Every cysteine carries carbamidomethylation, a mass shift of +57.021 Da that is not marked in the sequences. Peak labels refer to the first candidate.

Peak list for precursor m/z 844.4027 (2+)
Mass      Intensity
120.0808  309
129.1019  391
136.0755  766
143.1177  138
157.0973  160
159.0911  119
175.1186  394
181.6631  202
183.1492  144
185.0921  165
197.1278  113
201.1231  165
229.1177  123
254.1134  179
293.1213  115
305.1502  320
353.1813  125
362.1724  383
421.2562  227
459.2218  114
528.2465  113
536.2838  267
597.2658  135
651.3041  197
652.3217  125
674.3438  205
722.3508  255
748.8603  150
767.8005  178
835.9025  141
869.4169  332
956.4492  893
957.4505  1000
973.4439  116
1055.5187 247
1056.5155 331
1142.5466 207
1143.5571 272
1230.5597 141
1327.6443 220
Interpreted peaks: y1 +R at 175.1186; y3 +FV at 421.2562; y4 +D at 536.2838; y6 +AD at 722.3508; y7 +F at 869.4169; y8 +S at 956.4492; y9 +V at 1055.5187; y10 +S at 1142.5466; b2 +[Formyl]-LY at 305.1502; b3 +G at 362.1724; b4 +P at 459.2218; b5-H2O at 528.2465; int(PS-CO) at 157.0973; int(PS) at 185.0921; imm F at 120.0808; imm Y at 136.0755; y8 M+1 at 957.4505; y10 M+1 at 1143.5571
Proposed peptides:
* [Formyl]-LYGPSSVSFADDFVR (confidence 0.90)
Mods: formylation on the N-terminus | Molecular formula: C77H110N18O25 | Theoretical neutral mass: 1686.7890 Da | Precursor mass error: +1.1 ppm | Explained intensity: 63% | Bonds covered: 11 of 14 | Taxon: Mus musculus

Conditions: Sample species: Mus musculus. Recorded for this sample: material: keratinocytes; genotype: Cre-inducible TurboID-MAP3K1 transgenic. The protease used was trypsin. Which instrument and fragmentation? Orbitrap Eclipse and HCD.